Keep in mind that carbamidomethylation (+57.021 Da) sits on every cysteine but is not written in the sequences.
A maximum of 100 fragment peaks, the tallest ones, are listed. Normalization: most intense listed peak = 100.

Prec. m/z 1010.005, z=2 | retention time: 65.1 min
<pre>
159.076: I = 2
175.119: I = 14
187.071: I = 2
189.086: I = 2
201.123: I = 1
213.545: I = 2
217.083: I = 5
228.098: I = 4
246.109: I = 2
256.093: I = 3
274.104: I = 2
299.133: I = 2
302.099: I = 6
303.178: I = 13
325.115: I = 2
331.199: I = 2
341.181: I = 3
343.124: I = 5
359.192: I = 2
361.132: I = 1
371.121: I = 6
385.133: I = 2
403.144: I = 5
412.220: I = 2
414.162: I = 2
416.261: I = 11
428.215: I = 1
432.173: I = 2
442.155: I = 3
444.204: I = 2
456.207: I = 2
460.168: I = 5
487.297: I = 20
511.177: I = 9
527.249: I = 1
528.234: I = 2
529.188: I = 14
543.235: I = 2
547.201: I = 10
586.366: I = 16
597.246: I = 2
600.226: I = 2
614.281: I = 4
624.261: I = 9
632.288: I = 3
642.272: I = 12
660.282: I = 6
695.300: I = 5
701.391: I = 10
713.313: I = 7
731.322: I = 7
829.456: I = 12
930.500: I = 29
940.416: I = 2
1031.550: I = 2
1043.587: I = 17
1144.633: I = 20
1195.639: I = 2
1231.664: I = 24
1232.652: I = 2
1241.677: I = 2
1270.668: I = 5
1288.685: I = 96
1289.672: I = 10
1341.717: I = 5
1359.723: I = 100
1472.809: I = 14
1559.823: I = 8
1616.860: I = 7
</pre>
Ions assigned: y1+ +R = 175.119 | y2+ +Q = 303.178 | y3+ +L = 416.261 | y4+ +A = 487.297 | y5+ +V = 586.366 | y6+ +D = 701.391 | y7+ +Q = 829.456 | y8+ +T = 930.500 | y9+ +L = 1043.587 | y10+ +T = 1144.633 | y11+ +S = 1231.664 | y12+ +G = 1288.685 | y13+ +A = 1359.723 | y14+ +I = 1472.809 | y16+ +GS = 1616.860 | b2+ +AD = 187.071 | b3+ +D = 302.099 | b4+ +T = 403.144 | b5+ +G = 460.168 | b6+ +S = 547.201 | b7+ +I = 660.282 | b8+ +A = 731.322 | y12-H2O+ = 1270.668 | y13-H2O+ = 1341.717 | b4-H2O+ = 385.133 | b5-H2O+ = 442.155 | b6-H2O+ = 529.188 | b7-H2O+ = 642.272 | b8-H2O+ = 713.313 | a2+ = 159.076 | a3+ = 274.104 | a5+ = 432.173 | a7+ = 632.288 | internal ST = 189.086 | internal SI = 201.123 | internal DT = 217.083 | internal TGS-H2O = 228.098 | internal TGS = 246.109 | internal TGSI = 359.192
Sequence: ADDTGSIAGSTLTQDVALQR [0.99]
Modifications: none
Elemental formula: C82H139N25O34
Monoisotopic mass: 2017.9916 Da
Explained intensity: 84%
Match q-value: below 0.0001
Protein match: N-acetylglucosamine-6-phosphate deacetylase (nagA, A0AAD3ZYK9)
Location: 311-330
Observed mass: 2017.995 Da

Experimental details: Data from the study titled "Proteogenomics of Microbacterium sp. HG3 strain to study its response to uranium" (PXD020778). Material from Microbacterium sp. was analysed. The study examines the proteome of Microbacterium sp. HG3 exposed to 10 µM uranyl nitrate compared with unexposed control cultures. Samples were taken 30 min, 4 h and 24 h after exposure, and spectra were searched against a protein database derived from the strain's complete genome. Conditions of this sample: strain: HG3. The proteins underwent trypsin digestion. Spectra were acquired on Q Exactive HF.